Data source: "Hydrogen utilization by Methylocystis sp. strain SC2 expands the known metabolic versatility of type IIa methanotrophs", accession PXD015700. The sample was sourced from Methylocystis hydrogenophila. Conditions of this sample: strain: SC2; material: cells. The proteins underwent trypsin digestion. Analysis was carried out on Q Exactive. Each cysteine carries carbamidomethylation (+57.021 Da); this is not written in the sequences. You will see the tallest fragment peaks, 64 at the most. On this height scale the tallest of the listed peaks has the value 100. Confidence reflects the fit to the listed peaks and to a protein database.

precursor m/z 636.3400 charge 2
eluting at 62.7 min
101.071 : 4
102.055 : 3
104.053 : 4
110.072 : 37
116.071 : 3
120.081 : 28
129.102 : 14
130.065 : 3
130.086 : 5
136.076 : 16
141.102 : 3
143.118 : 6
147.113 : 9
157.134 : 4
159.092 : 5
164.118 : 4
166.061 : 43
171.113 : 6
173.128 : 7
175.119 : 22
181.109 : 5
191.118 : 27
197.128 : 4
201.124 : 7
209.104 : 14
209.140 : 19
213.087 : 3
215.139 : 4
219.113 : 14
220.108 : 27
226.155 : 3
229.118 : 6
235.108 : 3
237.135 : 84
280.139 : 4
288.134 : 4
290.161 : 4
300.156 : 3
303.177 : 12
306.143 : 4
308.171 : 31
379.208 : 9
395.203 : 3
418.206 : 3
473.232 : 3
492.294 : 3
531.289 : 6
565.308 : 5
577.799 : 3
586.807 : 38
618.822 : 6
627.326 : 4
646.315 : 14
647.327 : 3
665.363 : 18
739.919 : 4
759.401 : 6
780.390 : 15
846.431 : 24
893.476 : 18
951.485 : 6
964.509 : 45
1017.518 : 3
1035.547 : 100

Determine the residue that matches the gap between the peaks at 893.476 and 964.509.
The step is 71.033; alanine (A) has residue mass 71.037 and matches it.

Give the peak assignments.
mz,ion
175.119,y1 +R
665.363,y5
780.390,y6 +D
893.476,y7 +L
964.509,y8 +A
1035.547,y9 +A
586.807,y10++ +H
237.135,b2 +VH
308.171,b3 +A
379.208,b4 +A
492.294,b5 +L
577.799,y10-H2O++
290.161,b3-H2O
209.140,a2
181.109,HA-CO internal
201.124,LD-CO internal
209.104,HA internal
229.118,LD internal
280.139,HAA internal
300.156,ALD internal
102.055,E immonium
110.072,H immonium
120.081,F immonium

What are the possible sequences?
VHAALDTFLER
Confidence: high

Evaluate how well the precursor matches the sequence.
Calculated m/z: 636.3408; error: -1.2 ppm.

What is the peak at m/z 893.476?
The ion at m/z 893.476 is y7, corresponding to the last 7 residues (LDTFLER), charge 1+.